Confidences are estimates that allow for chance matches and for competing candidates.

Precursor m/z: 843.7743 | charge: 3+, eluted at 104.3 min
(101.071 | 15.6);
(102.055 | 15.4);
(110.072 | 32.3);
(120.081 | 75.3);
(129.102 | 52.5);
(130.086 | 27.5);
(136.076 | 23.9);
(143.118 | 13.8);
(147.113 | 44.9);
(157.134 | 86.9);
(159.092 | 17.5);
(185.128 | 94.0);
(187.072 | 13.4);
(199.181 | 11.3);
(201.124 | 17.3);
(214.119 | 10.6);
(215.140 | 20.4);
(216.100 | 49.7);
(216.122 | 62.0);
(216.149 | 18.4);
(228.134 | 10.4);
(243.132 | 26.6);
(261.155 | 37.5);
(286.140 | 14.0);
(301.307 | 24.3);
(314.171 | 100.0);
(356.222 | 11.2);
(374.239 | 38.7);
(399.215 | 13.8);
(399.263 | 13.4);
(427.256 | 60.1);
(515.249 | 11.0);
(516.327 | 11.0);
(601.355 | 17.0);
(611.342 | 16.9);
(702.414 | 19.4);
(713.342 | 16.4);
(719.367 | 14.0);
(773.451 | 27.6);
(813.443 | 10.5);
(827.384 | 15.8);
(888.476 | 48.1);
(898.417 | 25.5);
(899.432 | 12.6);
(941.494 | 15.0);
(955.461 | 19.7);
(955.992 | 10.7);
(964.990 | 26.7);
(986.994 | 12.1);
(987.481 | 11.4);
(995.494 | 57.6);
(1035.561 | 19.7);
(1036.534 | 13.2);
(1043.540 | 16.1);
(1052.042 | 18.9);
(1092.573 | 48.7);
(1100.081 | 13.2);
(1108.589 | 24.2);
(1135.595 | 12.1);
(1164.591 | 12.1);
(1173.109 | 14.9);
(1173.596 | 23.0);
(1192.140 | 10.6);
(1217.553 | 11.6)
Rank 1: ALEIIPRQLCDNAGFDATNILNK
Estimated probability: 0.99
Elemental formula: C110H181N31O35S
Calculated mass: 2528.3057 Da
Explained intensity: 68%
Bond coverage: 13 of 22
Protein match: T-complex protein 1 subunit eta (Cct7, P80313)
Residues: 441-463
Residues the ladder does not order: A1-L2, P6-A13, N19-I20
Peak labels:
101.071,imm Q
102.055,imm E
120.081,imm F
129.102,y1-H2O
130.086,y1-NH3
147.113,y1
157.134,a2
185.128,b2
187.072,int DA
215.140,int LE-CO
216.100,int TN
228.134,int NI
243.132,int LE
261.155,y2
314.171,b3
374.239,y3
399.263,a4
427.256,b4
702.414,y6
713.342,int PRQLCD
773.451,y7
888.476,y8
964.990,b18++
986.994,y18-NH3++
995.494,y18++
1035.561,y9
1052.042,y19++
1092.573,y10
1100.081,y20-NH3++
1108.589,y20++
1164.591,y21-NH3++
1173.109,y21++

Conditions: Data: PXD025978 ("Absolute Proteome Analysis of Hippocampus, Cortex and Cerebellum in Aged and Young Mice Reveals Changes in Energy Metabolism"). Sampled organism(s): Mus musculus. Recorded for this sample: strain: C57BL/10J; extract: SDS lysate, MED FASP LysC and trypsin digest. Digested with trypsin. Acquired on Q Exactive HF with HCD.